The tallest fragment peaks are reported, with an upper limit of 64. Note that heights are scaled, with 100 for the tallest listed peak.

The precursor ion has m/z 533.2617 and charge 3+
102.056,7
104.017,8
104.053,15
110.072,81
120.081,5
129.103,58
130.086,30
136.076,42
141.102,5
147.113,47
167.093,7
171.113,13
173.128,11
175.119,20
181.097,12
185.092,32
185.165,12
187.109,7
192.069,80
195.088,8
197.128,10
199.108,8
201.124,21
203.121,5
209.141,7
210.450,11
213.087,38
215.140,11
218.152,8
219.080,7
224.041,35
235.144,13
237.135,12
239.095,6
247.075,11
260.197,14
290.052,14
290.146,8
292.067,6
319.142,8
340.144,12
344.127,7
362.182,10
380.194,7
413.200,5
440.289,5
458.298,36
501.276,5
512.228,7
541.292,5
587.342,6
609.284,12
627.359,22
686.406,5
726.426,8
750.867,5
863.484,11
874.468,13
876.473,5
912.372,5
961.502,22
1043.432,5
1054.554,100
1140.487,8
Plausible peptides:
#1 PDMVGHSGMVEPTIK (0.99)
Molecular formula: C68H112N18O22S2
Matched intensity: 41%
Bond coverage: 10 of 14
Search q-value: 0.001
Protein match: 2,3-bisphosphoglycerate-independent phosphoglycerate mutase (gpmI, P39773)
Protein positions: 402-416
Taxon: Bacillus subtilis
Marked peaks: 102.056 (imm(E)), 104.053 (imm(M)), 110.072 (imm(H)), 129.103 (y1-H2O), 130.086 (y1-NH3), 147.113 (y1), 185.092 (a2), 213.087 (b2), 260.197 (y2), 319.142 (b6^2), 344.127 (b3), 440.289 (y4-H2O), 458.298 (y4), 587.342 (y5), 686.406 (y6), 750.867 (y14^2), 874.468 (y8), 912.372 (b9), 961.502 (y9), 1140.487 (b11)

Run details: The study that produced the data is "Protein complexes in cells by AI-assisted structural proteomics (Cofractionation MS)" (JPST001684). The sample comes from Bacillus subtilis subsp. subtilis str. 168. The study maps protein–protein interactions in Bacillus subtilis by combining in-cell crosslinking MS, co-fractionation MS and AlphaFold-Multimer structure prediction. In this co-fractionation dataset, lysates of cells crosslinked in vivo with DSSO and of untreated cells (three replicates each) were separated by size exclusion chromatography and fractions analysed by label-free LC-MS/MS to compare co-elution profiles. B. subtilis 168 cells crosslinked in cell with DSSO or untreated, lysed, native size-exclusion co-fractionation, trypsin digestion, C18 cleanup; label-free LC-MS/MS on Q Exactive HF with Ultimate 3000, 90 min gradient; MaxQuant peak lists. Digestion was done with trypsin.